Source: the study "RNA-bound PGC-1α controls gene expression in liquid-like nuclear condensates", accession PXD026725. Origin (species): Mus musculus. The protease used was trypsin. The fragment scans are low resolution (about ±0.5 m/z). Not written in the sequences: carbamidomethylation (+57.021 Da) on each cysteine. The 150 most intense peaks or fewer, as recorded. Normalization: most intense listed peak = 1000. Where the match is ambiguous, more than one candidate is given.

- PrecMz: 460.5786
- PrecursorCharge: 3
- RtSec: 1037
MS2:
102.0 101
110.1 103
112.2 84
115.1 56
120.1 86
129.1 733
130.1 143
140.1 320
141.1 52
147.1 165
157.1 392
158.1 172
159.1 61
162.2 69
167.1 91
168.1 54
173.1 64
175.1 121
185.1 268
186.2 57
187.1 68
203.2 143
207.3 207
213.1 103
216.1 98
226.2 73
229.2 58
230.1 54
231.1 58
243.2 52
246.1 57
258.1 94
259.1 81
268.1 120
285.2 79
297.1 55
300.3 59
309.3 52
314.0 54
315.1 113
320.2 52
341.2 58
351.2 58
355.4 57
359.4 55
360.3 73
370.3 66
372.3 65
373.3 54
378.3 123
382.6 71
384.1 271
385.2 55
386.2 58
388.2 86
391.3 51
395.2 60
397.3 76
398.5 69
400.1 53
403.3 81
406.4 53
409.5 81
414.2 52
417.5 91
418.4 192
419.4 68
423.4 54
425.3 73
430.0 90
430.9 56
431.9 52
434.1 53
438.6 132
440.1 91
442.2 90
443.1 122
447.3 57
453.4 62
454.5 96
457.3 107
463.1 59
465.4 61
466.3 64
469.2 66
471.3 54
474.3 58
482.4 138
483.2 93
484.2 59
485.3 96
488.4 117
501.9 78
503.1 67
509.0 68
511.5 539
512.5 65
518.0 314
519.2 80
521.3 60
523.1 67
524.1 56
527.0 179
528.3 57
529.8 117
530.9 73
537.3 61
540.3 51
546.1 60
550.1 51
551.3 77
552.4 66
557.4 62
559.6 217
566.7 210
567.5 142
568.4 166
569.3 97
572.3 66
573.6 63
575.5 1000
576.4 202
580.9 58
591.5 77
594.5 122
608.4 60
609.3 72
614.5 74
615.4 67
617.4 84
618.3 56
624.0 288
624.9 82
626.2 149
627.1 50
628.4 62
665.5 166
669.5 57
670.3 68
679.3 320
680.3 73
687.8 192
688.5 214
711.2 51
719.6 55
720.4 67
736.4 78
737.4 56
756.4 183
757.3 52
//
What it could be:
1. ETPCRAPPRPAK (prob. 99%)
Modifications: only the fixed ones
Molecular formula: C58H98N20O17S
Precursor error: +0.0 ppm
Bond coverage: 8 of 11
From protein: SH3 and PX domain-containing protein 2B (Sh3pxd2b, A2AAY5)
Precursor neutral mass: 1378.714 Da
Order not shown by the fragments: E1-T2, C4-R5, P10-A11
Fragment ions:
a1: 102.0
y1-H2O: 129.1
y1: 147.1
a2: 203.2
b2-H2O: 213.1
b2: 231.1
y3: 315.1
y4: 471.3
y9++: 527.0
y5: 568.4
y10++: 575.5
y11++ or b5-H2O: 626.2
y6: 665.5
y7: 736.4